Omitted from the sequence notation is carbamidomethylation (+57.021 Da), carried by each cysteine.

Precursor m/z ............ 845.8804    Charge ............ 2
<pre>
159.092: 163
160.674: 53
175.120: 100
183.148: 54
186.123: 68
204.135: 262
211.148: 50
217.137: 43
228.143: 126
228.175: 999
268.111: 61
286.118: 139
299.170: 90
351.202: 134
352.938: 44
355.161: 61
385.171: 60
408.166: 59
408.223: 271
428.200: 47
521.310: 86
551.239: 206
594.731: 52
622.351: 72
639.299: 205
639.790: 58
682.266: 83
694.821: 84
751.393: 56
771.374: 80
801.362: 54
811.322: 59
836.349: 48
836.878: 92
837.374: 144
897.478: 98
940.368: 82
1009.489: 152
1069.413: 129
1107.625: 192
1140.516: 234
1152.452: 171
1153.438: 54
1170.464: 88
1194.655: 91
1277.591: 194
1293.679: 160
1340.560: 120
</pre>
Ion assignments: immonium W = 159.09 | y2-H2O = 186.12 | y2 = 204.14 | b2-H2O = 268.11 | b2 = 286.12 | y3 = 351.20 | y4 = 408.22 | y5 = 521.31 | b4 = 551.24 | y6 = 622.35 | y11²⁺ = 639.30 | b5 = 682.27 | y12-NH3²⁺ = 694.82 | y7 = 751.39 | b6 = 811.32 | precursor-H2O²⁺ = 836.88 | precursor-NH3²⁺ = 837.37 | b7 = 940.37 | y9 = 1009.49 | b8 = 1069.41 | y10 = 1140.52 | b9-H2O = 1152.45 | b9-NH3 = 1153.44 | b9 = 1170.46 | y11 = 1277.59 | b11 = 1340.56
Likeliest peptide: [Formyl]-AWQHMEEETLGFGK (confidence 0.75)
Observed mass: 1689.746 Da

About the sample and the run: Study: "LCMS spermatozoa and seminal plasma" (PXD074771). Taxonomy: Equus caballus. The digest was prepared with trypsin. Tandem mass spectra were obtained on Q Exactive HF by means of HCD fragmentation.